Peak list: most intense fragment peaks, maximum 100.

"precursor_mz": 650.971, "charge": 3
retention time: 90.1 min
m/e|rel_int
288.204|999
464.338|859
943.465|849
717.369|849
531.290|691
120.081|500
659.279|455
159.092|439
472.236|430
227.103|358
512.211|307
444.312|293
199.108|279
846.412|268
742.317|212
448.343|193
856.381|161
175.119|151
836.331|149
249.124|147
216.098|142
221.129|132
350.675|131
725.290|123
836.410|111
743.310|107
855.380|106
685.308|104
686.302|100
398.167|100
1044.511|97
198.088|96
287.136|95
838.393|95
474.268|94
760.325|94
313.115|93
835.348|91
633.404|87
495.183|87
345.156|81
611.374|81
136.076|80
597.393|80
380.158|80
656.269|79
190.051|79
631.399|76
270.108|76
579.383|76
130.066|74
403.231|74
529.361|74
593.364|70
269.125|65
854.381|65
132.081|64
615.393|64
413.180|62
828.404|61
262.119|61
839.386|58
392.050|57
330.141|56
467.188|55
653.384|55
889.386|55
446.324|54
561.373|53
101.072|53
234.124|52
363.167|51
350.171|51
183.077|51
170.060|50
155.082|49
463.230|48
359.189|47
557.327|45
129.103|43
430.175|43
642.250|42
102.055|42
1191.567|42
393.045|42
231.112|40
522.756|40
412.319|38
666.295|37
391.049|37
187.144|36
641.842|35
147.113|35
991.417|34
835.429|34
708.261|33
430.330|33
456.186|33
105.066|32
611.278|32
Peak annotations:
* 175.119 = y1
* 288.204 = y2
* 403.231 = y3
* 474.268 = y4
* 531.290 = y5
* 717.369 = y6
* 359.189 = y6(2+)
* 846.412 = y7
* 943.465 = y8
* 472.236 = y8(2+)
* 1044.511 = y9
* 522.756 = y9(2+)
* 183.077 = b2
* 270.108 = b3
* 398.167 = b4
* 512.211 = b5
* 659.279 = b6
* 760.325 = b7
* 350.675 = y6-NH3(2+)
* 828.404 = y7-H2O
* 463.230 = y8-H2O(2+)
* 380.158 = b4-H2O
* 495.183 = b5-NH3
* 642.250 = b6-NH3
* 742.317 = b7-H2O
* 889.386 = b8-H2O
* 991.417 = b9-NH3
* 155.082 = a2
* 198.088 = int(SQ-H2O)
* 199.108 = int(TP)
* 216.098 = int(SQ)
* 221.129 = int(FT-CO)
* 227.103 = int(PE)
* 231.112 = int(FT-H2O)
* 234.124 = int(NF-CO)
* 249.124 = int(FT)
* 262.119 = int(NF)
* 269.125 = int(ASQ-H2O)
* 287.136 = int(ASQ)
* 330.141 = int(SQN)
* 345.156 = int(NFT-H2O)
* 350.171 = int(TFT)
* 363.167 = int(NFT)
* 413.180 = int(PEW)
* 430.175 = int(WGAD)
* 656.269 = int(PEWGAD)
* 101.072 = imm(Q)
* 102.055 = imm(E)
* 120.081 = imm(F)
* 159.092 = imm(W)
Peptide: (-17.03)-QASQNFTFTPEWGADLR (very high, 99%)
Modified residues: cyclisation to pyroglutamate on the N-terminus; Molecular formula: C88H123N23O28; Calculated mass: 1949.8908 Da; Intensity explained: 67%

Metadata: Organism of origin: Homo sapiens. Digested with trypsin. How were the ions fragmented? By HCD.